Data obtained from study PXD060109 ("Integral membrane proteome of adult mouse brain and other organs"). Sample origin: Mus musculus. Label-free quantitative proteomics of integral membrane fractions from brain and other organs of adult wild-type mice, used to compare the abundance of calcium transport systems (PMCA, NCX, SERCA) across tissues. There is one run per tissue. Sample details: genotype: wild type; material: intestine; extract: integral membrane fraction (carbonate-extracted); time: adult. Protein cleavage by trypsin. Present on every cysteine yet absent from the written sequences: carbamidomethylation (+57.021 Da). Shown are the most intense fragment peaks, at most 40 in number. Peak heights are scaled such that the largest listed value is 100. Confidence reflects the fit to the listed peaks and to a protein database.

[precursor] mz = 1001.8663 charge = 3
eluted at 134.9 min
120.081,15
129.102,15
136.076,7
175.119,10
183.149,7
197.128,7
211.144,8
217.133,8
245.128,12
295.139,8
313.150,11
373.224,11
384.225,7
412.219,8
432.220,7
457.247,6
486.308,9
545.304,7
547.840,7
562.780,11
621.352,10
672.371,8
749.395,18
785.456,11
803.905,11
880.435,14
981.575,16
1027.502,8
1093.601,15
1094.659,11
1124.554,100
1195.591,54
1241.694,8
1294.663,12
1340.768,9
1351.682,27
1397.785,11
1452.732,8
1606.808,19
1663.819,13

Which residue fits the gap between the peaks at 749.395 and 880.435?
Gap 131.040: methionine (M), residue mass 131.040.

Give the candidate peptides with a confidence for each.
{"LPFKPTTPVIM[Oxidation]VGPGTGVAPFMGFIQER": 0.99}

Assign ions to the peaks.
- F immonium, 120.081
- y1, 175.119
- a2, 183.149
- int. PV, 197.128
- b2, 211.144
- int. PF-28, 217.133
- int. PF, 245.128
- int. GPGT, 313.150
- int. PFK, 373.224
- b7-18^2, 384.225
- int. PGTGV, 412.219
- y3, 432.220
- int. PVIM[Oxidation], 457.247
- b4, 486.308
- y4, 545.304
- y9^2, 562.780
- b11^2, 621.352
- int. PFKPTT, 672.371
- y6, 749.395
- b7, 785.456
- y15^2, 803.905
- y7, 880.435
- b9, 981.575
- y8, 1027.502
- b10, 1094.659
- y9, 1124.554
- y10, 1195.591
- b11, 1241.694
- y11, 1294.663
- b12, 1340.768
- y12, 1351.682
- b13, 1397.785
- y13, 1452.732
- y15, 1606.808
- y16, 1663.819

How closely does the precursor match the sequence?
Calculated m/z: 1001.8660; error: +0.3 ppm.

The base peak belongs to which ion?
m/z 1124.554 represents y9, namely the last 9 residues (PFMGFIQER), charge 1+.

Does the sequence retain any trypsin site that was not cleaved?
Count: 0.